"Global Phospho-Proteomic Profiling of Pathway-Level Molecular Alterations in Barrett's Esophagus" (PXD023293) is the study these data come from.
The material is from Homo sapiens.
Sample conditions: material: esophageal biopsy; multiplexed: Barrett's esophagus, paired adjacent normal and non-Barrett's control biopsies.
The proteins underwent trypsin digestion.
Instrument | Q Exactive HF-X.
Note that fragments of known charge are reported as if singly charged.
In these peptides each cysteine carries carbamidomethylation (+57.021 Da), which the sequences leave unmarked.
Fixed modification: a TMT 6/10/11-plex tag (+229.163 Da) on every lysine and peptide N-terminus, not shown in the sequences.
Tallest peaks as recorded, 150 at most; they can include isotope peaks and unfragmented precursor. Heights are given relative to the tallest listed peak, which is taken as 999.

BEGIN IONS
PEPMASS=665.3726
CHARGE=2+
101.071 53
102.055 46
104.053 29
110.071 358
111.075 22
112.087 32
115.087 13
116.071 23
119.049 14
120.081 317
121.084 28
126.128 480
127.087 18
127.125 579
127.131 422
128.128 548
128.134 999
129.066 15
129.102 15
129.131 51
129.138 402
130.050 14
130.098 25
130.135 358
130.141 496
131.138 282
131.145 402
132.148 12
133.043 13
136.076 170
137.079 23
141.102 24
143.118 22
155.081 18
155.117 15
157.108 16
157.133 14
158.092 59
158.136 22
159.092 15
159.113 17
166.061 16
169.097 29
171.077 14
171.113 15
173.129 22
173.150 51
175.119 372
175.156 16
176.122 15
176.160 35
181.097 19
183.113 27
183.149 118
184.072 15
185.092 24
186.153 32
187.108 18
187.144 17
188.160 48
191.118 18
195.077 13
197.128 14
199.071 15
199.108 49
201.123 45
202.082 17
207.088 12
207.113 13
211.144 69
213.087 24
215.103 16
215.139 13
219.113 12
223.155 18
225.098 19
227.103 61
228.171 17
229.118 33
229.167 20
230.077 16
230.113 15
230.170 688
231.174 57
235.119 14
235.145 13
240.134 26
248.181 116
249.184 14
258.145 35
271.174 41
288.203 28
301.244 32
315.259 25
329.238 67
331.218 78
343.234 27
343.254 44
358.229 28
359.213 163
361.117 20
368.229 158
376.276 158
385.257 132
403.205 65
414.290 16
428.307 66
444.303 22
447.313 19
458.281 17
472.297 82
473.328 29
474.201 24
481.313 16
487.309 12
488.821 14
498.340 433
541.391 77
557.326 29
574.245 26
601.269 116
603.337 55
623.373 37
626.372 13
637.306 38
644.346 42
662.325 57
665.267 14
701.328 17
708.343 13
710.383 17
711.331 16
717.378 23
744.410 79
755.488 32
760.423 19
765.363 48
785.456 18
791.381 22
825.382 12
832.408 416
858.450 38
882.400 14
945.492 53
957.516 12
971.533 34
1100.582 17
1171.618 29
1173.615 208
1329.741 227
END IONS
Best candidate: EIMNDIPIR
Conf.: very strong, 99%
Elemental formula: C55[13C]4H101N14[15N]O17S
Calculated mass: 1328.7325 Da
Error: -1.4 ppm
Backbone bonds with an ion: 8 of 8
Observed mass: 1328.731 Da
Residues the ladder does not order: none
Peak labels: {"102.06": "immonium E", "104.05": "immonium M", "112.09": "immonium R-NH3", "126.13": "reporter", "127.13": "reporter", "127.13": "reporter", "128.13": "reporter", "128.13": "reporter", "129.13": "reporter", "129.14": "reporter", "130.14": "reporter", "130.14": "reporter", "131.14": "reporter", "131.15": "reporter", "132.15": "reporter 13C", "157.11": "y1-H2O", "158.09": "y1-NH3", "175.12": "y1", "176.12": "y1 13C", "230.17": "whole tag", "231.17": "whole tag 13C", "271.17": "y2-NH3", "288.20": "y2", "331.22": "a1", "359.21": "b1", "361.12": "MND internal", "368.23": "y3-NH3", "385.26": "y3", "444.30": "a2", "472.30": "b2", "474.20": "IMND internal", "481.31": "y4-NH3", "498.34": "y4", "603.34": "b3", "710.38": "y6-NH3", "717.38": "b4", "832.41": "b5", "858.45": "y7", "945.49": "b6", "971.53": "y8", "1329.74": "precursor"}